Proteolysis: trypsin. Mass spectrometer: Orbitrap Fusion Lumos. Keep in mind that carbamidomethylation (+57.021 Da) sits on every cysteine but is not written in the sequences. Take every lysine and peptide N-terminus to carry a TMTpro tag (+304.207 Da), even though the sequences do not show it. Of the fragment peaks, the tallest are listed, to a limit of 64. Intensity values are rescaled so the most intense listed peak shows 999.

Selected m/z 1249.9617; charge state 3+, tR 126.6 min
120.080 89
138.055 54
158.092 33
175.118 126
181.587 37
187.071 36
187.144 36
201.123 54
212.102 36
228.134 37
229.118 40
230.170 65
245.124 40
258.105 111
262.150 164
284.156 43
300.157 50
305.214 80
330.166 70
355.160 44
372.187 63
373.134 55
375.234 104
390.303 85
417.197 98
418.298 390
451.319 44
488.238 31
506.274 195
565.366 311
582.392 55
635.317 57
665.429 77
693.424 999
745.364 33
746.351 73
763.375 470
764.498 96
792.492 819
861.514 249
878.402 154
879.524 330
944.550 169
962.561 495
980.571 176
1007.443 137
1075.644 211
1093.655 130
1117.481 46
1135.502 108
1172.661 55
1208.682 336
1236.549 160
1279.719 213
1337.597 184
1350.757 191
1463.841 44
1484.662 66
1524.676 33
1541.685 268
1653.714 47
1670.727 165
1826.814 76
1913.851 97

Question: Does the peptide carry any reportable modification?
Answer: No reportable modification.

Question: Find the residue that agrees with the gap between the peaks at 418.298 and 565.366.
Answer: For a gap of 147.068, the match is phenylalanine (F), with residue mass 147.068.

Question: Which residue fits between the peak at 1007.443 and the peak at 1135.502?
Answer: Measured gap 128.059 versus residue mass 128.059: a match to glutamine (Q).

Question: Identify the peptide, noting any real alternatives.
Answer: LFQVSTLDAALSGNLSGVEGFTTQEDQEMLSR
Match confidence: 0.99
Alternative assignments: -

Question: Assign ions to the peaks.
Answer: 120.080: imm. F, 158.092: y1-NH3, 175.118: y1, 187.071: int. DA, 201.123: int. LS, 228.134: int. QV, 229.118: int. LD, 245.124: y2-NH3, 262.150: y2, 300.157: int. LDA, 305.214: intact tag, 330.166: int. TLD, 372.187: int. LSGN, 373.134: int. QED, 375.234: y3, 390.303: a1, 417.197: int. STLD, 418.298: b1, 506.274: y4, 565.366: b2, 635.317: y5, 665.429: a3, 693.424: b3, 745.364: y6-H2O, 746.351: y6-NH3, 763.375: y6, 764.498: a4, 792.492: b4, 861.514: b5-H2O, 878.402: y7, 879.524: b5, 962.561: b6-H2O, 980.571: b6, 1007.443: y8, 1075.644: b7-H2O, 1093.655: b7, 1135.502: y9, 1208.682: b8, 1236.549: y10, 1279.719: b9, 1337.597: y11, 1350.757: b10, 1463.841: b11, 1484.662: y12, 1541.685: y13, 1653.714: y14-NH3, 1670.727: y14, 1826.814: y16, 1913.851: y17

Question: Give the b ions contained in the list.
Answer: b1, b2, b3, b4, b5, b6, b7, b8, b9, b10 and b11.